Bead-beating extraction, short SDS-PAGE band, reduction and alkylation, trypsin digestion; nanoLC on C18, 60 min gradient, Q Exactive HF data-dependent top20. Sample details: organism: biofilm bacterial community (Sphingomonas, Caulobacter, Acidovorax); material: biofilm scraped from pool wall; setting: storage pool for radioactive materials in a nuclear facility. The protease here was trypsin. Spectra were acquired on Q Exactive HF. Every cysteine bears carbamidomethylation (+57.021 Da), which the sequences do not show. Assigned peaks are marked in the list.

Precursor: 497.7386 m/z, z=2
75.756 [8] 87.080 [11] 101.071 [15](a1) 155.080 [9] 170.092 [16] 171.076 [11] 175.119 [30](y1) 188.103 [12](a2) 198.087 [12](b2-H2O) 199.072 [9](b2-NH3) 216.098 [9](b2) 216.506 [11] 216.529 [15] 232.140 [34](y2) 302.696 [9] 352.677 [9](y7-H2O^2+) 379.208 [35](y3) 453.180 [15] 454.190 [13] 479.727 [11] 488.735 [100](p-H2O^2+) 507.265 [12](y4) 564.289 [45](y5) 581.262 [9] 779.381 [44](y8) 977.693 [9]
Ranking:
* QSGGTGQFGR, 99%
Chemical formula: C40H63N15O15
Monoisotopic mass: 993.4628 Da
Precursor mass error: -0.2 ppm
Share of listed intensity explained: 71%
Order not fixed by the main ion series: Q1-S2, G3-T5